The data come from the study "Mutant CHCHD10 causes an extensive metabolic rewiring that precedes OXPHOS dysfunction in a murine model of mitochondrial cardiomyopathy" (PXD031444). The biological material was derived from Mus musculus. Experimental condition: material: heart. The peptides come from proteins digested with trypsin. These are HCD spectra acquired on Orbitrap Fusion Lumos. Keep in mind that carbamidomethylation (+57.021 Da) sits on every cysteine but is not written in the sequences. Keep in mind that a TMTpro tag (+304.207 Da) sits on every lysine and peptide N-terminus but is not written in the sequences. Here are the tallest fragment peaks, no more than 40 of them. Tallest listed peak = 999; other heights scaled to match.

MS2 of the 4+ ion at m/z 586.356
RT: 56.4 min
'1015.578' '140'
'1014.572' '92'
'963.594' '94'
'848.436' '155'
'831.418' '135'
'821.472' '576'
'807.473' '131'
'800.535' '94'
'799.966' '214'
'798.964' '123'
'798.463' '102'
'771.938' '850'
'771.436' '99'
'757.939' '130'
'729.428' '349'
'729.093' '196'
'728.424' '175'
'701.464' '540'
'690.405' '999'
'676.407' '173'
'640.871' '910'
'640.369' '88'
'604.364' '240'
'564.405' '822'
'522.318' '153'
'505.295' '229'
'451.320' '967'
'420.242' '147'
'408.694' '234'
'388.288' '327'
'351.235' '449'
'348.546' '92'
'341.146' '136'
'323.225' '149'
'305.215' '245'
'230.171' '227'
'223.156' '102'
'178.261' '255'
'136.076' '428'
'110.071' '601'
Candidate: AEVEDKVYVHLK (confidence 99%)
Chemical formula: C89[13C]21H179N19[15N]6O29
Theoretical neutral mass: 2341.3827 Da
Intensity explained: 67%
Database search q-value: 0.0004
From protein: Ceruloplasmin (Cp, Q61147)
Marked peaks: 110.071 immonium H; 136.076 immonium Y; 305.215 cleaved tag; 351.235 y3²⁺; 451.320 y1; 505.295 b2; 564.405 y2; 604.364 b3; 640.871 b6²⁺; 690.405 b7²⁺; 701.464 y3; 771.938 b8²⁺; 800.535 y4; 821.472 b9²⁺; 848.436 b5; 963.594 y5